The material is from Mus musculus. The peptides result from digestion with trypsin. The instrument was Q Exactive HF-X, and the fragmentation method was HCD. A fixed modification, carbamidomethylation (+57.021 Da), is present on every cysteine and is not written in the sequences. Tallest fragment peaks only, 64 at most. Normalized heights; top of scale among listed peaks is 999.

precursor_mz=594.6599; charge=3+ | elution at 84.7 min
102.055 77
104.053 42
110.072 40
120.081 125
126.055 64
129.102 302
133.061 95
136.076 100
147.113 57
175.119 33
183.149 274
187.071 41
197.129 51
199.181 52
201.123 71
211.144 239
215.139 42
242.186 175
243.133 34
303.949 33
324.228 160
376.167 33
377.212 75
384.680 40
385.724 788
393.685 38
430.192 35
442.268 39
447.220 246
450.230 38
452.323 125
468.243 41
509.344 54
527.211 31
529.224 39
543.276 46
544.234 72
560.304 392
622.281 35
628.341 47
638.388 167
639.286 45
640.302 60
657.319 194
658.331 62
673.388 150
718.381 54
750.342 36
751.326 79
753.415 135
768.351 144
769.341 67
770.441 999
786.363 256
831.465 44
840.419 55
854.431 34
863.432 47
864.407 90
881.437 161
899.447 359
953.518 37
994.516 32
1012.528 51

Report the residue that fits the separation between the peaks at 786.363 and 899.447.
With a residue mass of 113.084, leucine or isoleucine (L/I) matches the gap of 113.084.

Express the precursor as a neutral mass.
Take the m/z, subtract 1.00728, multiply what remains by 3, and you get 1780.958 Da.

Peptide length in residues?
16 residues in total.

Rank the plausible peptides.
ELKDNGELLPILKGEN
Confidence: confident
Also possible: none

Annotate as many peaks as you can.
mz,ion
770.441,y(7)
385.724,y(7)²⁺
560.304,y(5)
899.447,b(8)
183.149,internal-LP-CO
786.363,b(7)
447.220,y(4)
211.144,internal-LP
657.319,b(6)
242.186,internal-LK
638.388,internal-PILKGE
881.437,b(8)-H2O
324.228,internal-LLP
673.388,y(6)
768.351,b(7)-H2O
753.415,y(7)-NH3
452.323,internal-PILK
133.061,y(1)
102.055,a(1)
377.212,y(7)-NH3²⁺
769.341,b(7)-NH3
509.344,internal-PILKG
1012.528,b(9)
543.276,y(5)-NH3
215.139,a(2)
187.071,internal-GE
468.243,b(4)-H2O
384.680,b(7)-H2O²⁺
442.268,y(8)²⁺
393.685,b(7)²⁺
450.230,b(8)²⁺
430.192,y(4)-NH3
243.133,b(2)
994.516,b(9)-H2O

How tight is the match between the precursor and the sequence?
m/z calculated: 594.6596. Resulting error: +0.4 ppm.

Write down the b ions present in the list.
b2, b6, b7, b8 and b9.

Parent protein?
Glutaredoxin-3 (Glrx3, Q9CQM9), residues 322 to 337.

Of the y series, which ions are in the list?
y1, y4, y5, y6, y7 and y8.